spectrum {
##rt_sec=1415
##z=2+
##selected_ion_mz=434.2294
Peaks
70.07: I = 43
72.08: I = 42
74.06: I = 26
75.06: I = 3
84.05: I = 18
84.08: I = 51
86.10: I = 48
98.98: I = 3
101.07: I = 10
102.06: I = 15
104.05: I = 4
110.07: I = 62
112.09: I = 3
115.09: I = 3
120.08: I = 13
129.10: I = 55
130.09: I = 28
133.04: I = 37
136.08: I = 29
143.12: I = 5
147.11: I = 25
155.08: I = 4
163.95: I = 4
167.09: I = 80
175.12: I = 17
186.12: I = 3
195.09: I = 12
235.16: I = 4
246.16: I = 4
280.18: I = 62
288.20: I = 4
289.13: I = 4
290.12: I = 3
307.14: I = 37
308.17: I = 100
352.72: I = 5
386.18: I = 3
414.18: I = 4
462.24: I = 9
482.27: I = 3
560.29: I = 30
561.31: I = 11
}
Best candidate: H[Carbamidomethyl]LPGVC[Carbamidomethyl]K
Certainty: 0.45
Other candidates: [Carbamidomethyl]-HLPGVC[Carbamidomethyl]K (confidence 0.45)
Source protein: Serine/threonine-protein phosphatase PGAM5, mitochondrial (PGAM5, Q96HS1)
Organism: Homo sapiens
Measured neutral mass: 866.444 Da
Ions assigned (top candidate): 147.11 [y1], 307.14 [y2], 560.29 [y5], 308.17 [b2], 462.24 [b4], 561.31 [b5], 129.10 [y1-H2O], 130.09 [y1-NH3], 289.13 [y2-H2O], 290.12 [y2-NH3], 167.09 [a1], 280.18 [a2], 155.08 [internal PG], 70.07 [P immonium], 72.08 [V immonium], 84.08 [K-NH3 immonium], 86.10 [L/I immonium], 110.07 [H immonium], 133.04 [C(cam) immonium]

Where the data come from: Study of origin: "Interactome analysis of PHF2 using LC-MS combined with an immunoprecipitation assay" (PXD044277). Taxonomy: Homo sapiens. Conditions of this sample: strain: HepG2; material: cells; genotype: overexpression of Flag/SBP-tagged PHF2; extract: anti-Flag affinity pull-down; treatment: bait: Flag/SBP-PHF2. The protein sample was treated with trypsin for digestion. How were the spectra acquired? On Q Exactive, using HCD.